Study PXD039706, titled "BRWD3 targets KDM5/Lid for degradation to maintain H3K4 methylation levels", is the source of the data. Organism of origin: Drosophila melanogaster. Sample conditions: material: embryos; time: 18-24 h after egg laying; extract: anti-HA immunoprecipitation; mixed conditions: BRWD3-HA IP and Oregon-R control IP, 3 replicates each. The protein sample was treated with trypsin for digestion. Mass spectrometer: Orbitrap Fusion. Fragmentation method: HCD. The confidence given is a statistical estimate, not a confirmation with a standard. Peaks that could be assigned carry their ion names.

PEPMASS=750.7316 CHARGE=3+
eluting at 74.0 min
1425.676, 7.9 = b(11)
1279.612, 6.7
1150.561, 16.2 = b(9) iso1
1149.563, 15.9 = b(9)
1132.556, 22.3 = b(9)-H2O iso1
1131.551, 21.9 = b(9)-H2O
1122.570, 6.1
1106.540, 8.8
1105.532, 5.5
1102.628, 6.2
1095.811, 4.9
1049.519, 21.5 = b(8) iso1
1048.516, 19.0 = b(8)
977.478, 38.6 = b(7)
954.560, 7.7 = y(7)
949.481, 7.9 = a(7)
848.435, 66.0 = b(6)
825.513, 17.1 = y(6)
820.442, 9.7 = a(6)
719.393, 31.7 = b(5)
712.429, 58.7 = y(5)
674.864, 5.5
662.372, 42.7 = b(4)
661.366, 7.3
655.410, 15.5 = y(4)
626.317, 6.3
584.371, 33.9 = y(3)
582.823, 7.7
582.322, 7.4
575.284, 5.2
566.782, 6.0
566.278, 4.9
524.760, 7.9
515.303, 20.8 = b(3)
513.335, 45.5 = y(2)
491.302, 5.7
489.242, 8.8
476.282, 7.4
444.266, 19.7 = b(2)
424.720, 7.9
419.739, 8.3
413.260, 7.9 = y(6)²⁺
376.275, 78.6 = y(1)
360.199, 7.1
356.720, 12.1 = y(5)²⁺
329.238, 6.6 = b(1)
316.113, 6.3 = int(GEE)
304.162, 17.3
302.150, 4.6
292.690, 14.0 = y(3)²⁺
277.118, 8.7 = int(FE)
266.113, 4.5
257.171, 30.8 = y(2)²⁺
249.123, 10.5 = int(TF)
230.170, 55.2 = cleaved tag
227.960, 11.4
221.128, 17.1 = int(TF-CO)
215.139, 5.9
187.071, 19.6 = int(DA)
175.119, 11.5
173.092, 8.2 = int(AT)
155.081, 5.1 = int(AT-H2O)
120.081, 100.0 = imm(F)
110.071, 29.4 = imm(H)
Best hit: (tmt)-VDAFGEEATFELGAAHK(tmt)
Probability: 99%
Molecular formula: C96[13C]8H158N22[15N]2O31 | Precursor mass error: -0.2 ppm | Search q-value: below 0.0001 | Measured neutral mass: 2249.173 Da | Order not shown by the fragments: none